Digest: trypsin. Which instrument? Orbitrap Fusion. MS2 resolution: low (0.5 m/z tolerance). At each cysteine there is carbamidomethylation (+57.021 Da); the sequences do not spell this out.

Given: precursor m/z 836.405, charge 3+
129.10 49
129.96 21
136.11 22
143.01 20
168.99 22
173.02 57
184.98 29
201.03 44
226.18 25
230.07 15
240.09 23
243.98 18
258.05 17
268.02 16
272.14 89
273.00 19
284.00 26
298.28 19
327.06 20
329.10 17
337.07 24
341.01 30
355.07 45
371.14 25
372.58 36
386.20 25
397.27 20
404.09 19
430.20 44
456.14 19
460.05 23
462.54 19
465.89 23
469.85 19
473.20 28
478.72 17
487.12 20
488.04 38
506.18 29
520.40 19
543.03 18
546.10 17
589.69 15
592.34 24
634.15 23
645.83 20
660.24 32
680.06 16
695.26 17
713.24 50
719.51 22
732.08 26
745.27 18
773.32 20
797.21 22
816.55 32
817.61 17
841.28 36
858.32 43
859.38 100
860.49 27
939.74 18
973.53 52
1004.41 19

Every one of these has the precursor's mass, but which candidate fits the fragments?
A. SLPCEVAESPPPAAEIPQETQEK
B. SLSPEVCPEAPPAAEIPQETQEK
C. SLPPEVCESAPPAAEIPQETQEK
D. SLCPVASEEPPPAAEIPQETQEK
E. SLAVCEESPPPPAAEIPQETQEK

It is E, SLAVCEESPPPPAAEIPQETQEK.

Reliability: 0.99
Marked peaks:
m/z 129.10: y1-H2O
m/z 173.02: a2
m/z 201.03: b2
m/z 258.05: y2-H2O
m/z 272.14: b3
m/z 371.14: b4
m/z 386.20: y3-H2O
m/z 404.09: y3
m/z 430.20: y7^2
m/z 634.15: y5
m/z 660.24: b6
m/z 719.51: y13^2
m/z 745.27: y6-NH3
m/z 816.55: y15^2
m/z 858.32: b8-H2O
m/z 859.38: y7
m/z 860.49: y7 isotope
m/z 973.53: b9